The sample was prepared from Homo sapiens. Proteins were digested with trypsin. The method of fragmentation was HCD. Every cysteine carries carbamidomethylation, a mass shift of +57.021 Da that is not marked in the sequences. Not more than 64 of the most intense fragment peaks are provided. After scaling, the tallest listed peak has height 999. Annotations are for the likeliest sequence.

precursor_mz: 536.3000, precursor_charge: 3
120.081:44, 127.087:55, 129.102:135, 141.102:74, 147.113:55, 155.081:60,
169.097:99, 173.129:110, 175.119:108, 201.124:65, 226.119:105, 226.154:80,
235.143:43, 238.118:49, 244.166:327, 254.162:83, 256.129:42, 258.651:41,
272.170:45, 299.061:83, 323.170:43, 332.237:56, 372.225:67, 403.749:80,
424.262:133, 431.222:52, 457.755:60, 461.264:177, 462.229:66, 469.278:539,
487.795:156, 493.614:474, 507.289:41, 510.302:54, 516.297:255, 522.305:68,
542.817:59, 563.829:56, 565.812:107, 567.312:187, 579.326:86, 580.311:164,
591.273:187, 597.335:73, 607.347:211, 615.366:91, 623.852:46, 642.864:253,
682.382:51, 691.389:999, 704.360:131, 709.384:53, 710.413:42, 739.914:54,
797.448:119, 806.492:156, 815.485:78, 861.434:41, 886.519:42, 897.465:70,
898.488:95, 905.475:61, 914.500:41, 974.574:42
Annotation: y1 +R at 175.119, y5 at 704.360, y7 +PL at 914.500, y7 2+ at 457.755, y8 2+ +V at 507.289, y9 2+ +I at 563.829, y10 2+ +S at 607.347, y11 2+ +A at 642.864, y12 2+ +P at 691.389, y12 3+ at 461.264, y13 2+ +P at 739.914, y13 3+ at 493.614, b3 +AGP at 226.119, b4 +P at 323.170, y7-NH3 at 897.465, y12-H2O 2+ at 682.382, int(PAS-H2O) at 238.118, int(PAS) at 256.129
Proposed sequence: AGPPASIVPLMRQNR [firm, 99%]
Modified residues: none
Calculated mass: 1605.8773 Da
Precursor mass error: +0.5 ppm
Bonds covered: 9 of 14
From protein: Serine/threonine-protein kinase PAK 4 (PAK4, O96013)